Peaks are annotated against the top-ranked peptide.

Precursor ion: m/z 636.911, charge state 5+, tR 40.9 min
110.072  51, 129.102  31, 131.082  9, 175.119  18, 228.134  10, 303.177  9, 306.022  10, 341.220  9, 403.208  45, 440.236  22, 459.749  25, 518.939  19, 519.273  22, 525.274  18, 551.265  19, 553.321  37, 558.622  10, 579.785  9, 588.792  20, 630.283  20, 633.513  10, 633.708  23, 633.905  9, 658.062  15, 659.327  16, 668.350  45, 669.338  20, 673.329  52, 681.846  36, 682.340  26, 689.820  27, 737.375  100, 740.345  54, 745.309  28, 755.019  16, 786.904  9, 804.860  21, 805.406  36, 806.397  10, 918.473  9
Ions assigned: b13++ 737.38 | y12++ 740.35 | b12++ 673.33 | imm. H 110.07 | y5 668.35 | y6++ 403.21 | y4 553.32 | y6 805.41 | b7 745.31 | y11++ 689.82 | y7++ 459.75 | prec-NH3^5 M+1 633.71 | y3 440.24 | y13++ 804.86 | y9++ 588.79 | b6 630.28 | b10++ 551.27 | y1 175.12 | b20+++ 755.02 | prec-NH3^5 633.51 | b14++ 786.90 | y2 303.18 | prec-NH3^5 M+2 633.91 | y9-H2O++ 579.79 | a2 131.08
Possible identities:
1. SAAREDDSIRPFKVETSDEEIHDLHQR (very high, 99%)
Modifications: none
Molecular formula: C133H210N42O49
Intensity explained: 73%
Bond coverage: 16 of 26
From protein: Epoxide hydrolase 1 (EPHX1, P07099)
Observed mass: 3179.519 Da

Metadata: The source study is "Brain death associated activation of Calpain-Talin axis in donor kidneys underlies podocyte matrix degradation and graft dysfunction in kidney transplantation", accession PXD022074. The biological source of the sample is Homo sapiens. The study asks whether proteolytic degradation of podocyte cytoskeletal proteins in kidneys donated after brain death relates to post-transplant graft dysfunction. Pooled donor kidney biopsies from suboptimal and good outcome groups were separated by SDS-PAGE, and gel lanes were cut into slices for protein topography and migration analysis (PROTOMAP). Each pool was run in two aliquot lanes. Cleaved with trypsin. Instrument = Q Exactive HF.